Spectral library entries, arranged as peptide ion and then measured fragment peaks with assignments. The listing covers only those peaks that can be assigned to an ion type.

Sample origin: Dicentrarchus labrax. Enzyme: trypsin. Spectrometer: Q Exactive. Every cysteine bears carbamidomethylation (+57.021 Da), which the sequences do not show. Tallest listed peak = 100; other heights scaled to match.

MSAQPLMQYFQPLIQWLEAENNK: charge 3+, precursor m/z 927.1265
211.144:69 int. PL
219.081:24 b2
242.150:21 int. IQ
260.107:24 int. MQ
261.156:24 y2
272.106:21 b3-H2O
276.133:31 int. FQ
324.229:31 int. PLI
375.199:44 y3
418.176:47 b4
452.286:23 int. QPLI
470.243:31 int. QPLM
504.242:29 y4
575.278:66 y5
610.300:20 b6-H2O
628.314:34 b6
704.320:71 y6
727.888:21 y12^2
780.374:21 int. PLMQYF
817.404:75 y7
887.413:33 b8
1003.481:93 y8
1050.474:27 b9
1113.539:20 y9-H2O
1114.518:28 y9-NH3
1131.544:58 y9
1244.631:22 y10
1325.599:27 b11
1326.606:42 b11 M+1
1454.764:100 y12
Chance of being right: 99%

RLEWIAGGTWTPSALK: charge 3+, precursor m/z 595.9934
129.102:21 y1-H2O
130.086:12 y1-NH3
147.113:24 y1
159.092:54 immonium W
238.118:12 int. PSA-H2O
256.129:20 int. PSA
369.213:13 int. PSAL
399.235:42 b3
515.319:97 y5
557.319:18 a4
585.314:100 b4
616.366:56 y6
670.403:37 a5
698.398:62 b5
741.439:16 a6
769.435:26 b6
802.446:21 y7
826.457:13 b7
883.479:21 b8
960.506:13 y9
984.527:13 b9
999.525:16 y10-H2O
1017.535:15 y10
Chance of being right: 99%

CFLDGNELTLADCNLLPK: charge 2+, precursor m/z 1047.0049
147.113:19 y1
199.180:9 int. LL-CO
226.154:8 y2-H2O
227.175:8 int. LL
244.165:88 y2
280.111:100 a2
301.114:11 int. GNE
308.106:70 b2
357.249:13 y3
388.164:8 int. CNL
421.190:29 b3
503.191:7 int. DCNL
536.218:22 b4
690.256:7 b6-NH3
744.408:17 y6
819.298:17 b7-NH3
836.320:10 b7
859.431:17 y7
930.470:37 y8
1033.429:8 b9-NH3
1043.554:25 y9
1144.604:47 y10
1257.688:28 y11
1386.729:16 y12
1557.792:17 y14
1655.808:7 y15-NH3
1672.819:14 y15
Chance of being right: 99%

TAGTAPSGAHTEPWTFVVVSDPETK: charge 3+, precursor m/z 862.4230
199.108:8 int. EP-CO
212.103:12 b3-H2O
227.102:12 int. EP
229.118:7 y4-NH3^2
230.113:11 b3
247.143:5 int. FV
248.160:26 y2
249.123:7 int. TF
284.139:6 int. PW
313.151:16 b4-H2O
328.150:11 int. TEP
331.161:8 b4
384.187:26 b5-H2O
450.207:6 int. PSGAH
456.245:6 y4-H2O
474.256:100 y4
589.283:7 y5
676.313:24 y6
724.331:6 b15-H2O^2
775.381:35 y7
874.453:38 y8
973.521:17 y9
1081.488:9 b12
1092.534:7 y20^2
1120.590:10 y10
1221.638:9 y11
1504.771:12 y13
1505.766:15 y13 M+1
1711.807:5 b17
Chance of being right: 99%

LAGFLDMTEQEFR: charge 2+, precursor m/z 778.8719
120.081:81 immonium F
157.134:39 a2
175.119:19 y1
177.102:26 int. GF-CO
185.128:55 b2
205.097:16 int. GF
229.118:7 int. LD
242.150:54 b3
276.134:26 int. AGF
318.181:11 int. GFL
322.187:22 y2
361.223:39 a4
389.218:16 b4
433.207:7 int. GFLD
451.230:9 y3
579.288:20 y4
708.331:21 y5
809.377:48 y6
940.418:59 y7
1037.436:6 y8-H2O
1038.426:8 y8-NH3
1055.445:100 y8
1168.528:62 y9
1372.627:28 y11
Chance of being right: 99%